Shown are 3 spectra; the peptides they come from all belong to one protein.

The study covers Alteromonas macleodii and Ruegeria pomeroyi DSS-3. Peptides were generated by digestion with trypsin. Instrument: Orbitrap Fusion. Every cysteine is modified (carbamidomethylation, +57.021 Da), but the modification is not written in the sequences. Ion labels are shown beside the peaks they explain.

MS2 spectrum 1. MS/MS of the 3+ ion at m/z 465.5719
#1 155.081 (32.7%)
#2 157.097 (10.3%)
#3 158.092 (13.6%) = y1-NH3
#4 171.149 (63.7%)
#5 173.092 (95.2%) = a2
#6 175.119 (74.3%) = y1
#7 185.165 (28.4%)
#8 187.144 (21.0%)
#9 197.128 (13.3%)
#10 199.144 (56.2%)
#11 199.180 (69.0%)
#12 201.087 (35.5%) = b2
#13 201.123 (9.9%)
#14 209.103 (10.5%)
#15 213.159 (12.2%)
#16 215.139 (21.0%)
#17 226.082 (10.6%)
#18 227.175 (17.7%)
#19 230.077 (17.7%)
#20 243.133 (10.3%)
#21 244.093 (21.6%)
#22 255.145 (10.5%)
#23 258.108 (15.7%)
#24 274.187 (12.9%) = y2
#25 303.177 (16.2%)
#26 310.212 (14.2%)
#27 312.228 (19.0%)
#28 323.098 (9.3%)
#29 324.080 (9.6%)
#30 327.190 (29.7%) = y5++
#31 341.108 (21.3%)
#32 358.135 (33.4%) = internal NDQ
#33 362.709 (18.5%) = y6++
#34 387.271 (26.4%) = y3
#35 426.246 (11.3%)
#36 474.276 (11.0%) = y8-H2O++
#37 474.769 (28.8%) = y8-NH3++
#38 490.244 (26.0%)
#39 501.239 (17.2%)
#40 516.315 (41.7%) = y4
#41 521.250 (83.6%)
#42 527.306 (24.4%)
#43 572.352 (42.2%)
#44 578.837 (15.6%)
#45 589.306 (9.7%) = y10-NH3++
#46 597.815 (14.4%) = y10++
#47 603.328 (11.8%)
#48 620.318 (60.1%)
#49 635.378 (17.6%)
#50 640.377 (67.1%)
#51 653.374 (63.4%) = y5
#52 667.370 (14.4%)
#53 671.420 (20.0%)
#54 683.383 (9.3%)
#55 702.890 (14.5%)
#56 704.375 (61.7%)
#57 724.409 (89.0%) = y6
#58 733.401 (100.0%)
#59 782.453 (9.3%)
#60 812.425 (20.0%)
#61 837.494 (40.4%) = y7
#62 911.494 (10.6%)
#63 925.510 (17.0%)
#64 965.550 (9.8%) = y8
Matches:
1) AENDQLAHELVR [0.99]

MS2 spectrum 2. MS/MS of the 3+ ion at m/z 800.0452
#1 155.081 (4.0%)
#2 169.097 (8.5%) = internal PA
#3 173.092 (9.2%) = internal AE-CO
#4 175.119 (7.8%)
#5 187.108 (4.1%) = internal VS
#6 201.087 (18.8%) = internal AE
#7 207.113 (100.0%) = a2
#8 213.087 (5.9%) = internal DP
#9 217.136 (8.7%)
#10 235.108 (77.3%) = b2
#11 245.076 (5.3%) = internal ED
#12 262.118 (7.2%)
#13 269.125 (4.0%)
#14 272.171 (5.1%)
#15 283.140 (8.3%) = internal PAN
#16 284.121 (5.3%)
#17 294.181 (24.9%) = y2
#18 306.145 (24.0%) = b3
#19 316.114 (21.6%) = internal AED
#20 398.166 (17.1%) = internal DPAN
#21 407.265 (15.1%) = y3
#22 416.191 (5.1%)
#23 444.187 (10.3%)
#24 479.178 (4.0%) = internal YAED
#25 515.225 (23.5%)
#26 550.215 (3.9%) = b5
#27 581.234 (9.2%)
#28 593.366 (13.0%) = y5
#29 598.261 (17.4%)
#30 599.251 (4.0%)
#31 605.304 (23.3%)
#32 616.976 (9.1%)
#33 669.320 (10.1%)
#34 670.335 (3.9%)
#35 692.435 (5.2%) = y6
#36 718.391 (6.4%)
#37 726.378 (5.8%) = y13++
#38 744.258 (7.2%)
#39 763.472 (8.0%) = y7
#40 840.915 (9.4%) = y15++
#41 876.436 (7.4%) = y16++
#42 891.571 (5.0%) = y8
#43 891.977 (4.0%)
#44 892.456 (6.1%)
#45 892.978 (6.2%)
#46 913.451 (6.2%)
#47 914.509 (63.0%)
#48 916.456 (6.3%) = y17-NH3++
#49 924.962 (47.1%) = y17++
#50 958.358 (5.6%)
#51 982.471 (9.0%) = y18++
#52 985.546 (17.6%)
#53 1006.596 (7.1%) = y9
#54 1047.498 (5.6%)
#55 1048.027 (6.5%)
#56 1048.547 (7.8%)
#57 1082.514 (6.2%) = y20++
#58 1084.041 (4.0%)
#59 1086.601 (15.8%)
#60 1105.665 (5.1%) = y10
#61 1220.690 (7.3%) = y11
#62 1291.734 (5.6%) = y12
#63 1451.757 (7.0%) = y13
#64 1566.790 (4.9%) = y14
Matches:
1) AYAEDPANDCADVDKAVSVLFK [0.99]

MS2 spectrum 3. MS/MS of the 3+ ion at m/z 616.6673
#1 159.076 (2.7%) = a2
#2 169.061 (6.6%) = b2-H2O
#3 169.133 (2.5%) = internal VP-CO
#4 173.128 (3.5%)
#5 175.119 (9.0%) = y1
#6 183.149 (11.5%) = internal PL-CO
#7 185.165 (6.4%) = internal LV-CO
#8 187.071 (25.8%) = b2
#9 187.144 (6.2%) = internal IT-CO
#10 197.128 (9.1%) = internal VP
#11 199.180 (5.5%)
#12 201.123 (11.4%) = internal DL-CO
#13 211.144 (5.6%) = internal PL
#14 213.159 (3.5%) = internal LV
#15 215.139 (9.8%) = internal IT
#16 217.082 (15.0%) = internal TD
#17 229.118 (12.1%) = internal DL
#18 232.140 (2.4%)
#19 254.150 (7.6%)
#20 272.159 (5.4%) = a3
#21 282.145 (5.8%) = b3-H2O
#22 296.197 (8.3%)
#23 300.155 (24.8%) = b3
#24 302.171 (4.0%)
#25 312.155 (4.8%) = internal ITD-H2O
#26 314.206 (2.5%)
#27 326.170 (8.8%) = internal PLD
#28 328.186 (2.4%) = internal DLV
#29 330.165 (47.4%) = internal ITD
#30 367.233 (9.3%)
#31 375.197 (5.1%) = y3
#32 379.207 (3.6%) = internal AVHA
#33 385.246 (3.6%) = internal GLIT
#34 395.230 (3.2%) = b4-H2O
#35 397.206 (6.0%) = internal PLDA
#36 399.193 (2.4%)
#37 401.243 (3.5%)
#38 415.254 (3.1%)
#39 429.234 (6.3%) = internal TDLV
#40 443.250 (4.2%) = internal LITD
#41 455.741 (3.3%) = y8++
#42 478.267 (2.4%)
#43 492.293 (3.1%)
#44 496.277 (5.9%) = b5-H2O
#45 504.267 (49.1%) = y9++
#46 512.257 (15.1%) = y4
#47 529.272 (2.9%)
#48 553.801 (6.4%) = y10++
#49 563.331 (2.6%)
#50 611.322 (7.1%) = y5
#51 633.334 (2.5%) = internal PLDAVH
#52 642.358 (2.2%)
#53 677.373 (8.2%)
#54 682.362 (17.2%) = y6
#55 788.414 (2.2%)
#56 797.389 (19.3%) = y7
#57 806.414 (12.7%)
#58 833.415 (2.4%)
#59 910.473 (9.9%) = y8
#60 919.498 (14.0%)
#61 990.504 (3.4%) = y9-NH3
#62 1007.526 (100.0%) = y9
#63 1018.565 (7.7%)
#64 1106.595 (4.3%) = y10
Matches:
1) EGLITDLVPLDAVHAER [0.99]

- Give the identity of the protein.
  Replication protein, putative (SPOA0303, Q5LKS6, Ruegeria pomeroyi).

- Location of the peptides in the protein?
  AENDQLAHELVR (59-70), EGLITDLVPLDAVHAER (74-90), AYAEDPANDCADVDKAVSVLFK (194-215).

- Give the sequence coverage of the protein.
  51 of 365 residues covered (14%).